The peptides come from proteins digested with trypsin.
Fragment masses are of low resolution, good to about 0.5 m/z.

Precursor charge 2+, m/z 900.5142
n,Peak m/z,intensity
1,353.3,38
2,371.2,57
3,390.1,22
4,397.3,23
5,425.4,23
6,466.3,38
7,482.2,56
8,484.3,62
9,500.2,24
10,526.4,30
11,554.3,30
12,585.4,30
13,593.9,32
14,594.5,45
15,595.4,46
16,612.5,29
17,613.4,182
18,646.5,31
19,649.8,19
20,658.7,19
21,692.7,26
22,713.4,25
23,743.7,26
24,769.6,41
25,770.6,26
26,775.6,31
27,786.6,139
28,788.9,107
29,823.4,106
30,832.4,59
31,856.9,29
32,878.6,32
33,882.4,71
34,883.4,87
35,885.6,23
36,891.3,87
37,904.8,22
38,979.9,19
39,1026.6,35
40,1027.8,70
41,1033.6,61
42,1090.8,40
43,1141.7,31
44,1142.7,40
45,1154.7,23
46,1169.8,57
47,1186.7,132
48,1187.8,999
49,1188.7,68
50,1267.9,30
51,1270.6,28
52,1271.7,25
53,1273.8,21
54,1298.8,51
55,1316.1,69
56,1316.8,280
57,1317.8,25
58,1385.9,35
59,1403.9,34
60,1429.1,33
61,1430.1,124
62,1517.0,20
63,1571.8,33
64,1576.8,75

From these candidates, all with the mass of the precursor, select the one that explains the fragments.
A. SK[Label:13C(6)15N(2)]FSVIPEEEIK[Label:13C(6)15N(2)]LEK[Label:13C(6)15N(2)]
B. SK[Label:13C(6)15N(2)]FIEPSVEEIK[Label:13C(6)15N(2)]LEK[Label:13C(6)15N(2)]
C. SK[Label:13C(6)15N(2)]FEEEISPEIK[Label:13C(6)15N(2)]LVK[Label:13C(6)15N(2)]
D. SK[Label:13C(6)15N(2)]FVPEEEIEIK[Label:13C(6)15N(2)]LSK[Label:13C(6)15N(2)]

Answer: B

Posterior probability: 0.99
Identified fragments: y3 = 397.3, y5 = 646.5, y6 = 775.6, y9 = 1090.8, y10 = 1187.8, y10++ = 594.5, y11 = 1316.8, y12 = 1430.1, y13 = 1576.8, y13++ = 788.9, b3 = 371.2, b4 = 484.3, b5 = 613.4, b10 = 1154.7, b12 = 1403.9, b13 = 1517.0, b14++ = 823.4, y10-H2O = 1169.8, y11-H2O = 1298.8, b3-H2O = 353.3, b4-H2O = 466.3, b5-H2O = 595.4, b8-H2O = 878.6, b12-H2O = 1385.9, a5 = 585.4, prec-H2O++ = 891.3, y10 13C = 1188.7, y11 13C = 1317.8